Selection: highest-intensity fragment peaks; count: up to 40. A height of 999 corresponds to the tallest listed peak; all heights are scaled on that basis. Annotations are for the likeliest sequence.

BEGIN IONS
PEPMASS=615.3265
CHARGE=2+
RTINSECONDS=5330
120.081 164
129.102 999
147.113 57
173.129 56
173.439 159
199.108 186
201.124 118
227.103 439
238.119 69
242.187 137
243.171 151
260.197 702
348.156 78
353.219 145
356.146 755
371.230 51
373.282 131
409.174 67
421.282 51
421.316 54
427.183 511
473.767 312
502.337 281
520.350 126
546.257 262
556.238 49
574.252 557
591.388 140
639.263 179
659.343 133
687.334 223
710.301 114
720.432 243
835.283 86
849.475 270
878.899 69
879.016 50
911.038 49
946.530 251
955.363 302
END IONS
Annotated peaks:
- 260.197: y2 +KL
- 373.282: y3 +I
- 520.350: y4 +F
- 591.388: y5 +A
- 720.432: y6 +E
- 849.475: y7 +E
- 946.530: y8 +P
- 473.767: y8(2+)
- 639.263: b6
- 710.301: b7 +A
- 242.187: y2-18
- 243.171: y2-17
- 502.337: y4-18
- 348.156: int EAF
- 356.146: int PEE
- 427.183: int APEE
- 574.252: int PEEAF
- 687.334: int PEEAFI
- 120.081: imm(F)
Putative IDs:
- [-17.0265]-QTAPEEAFIKL	99%
Elemental formula: C57H88N12O18; Calculated mass: 1228.6340 Da; Matched intensity: 61%

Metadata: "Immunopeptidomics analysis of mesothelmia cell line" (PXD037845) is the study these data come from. The material is from Homo sapiens. No digest: the peptides were measured without adding a protease. Run on Orbitrap Fusion.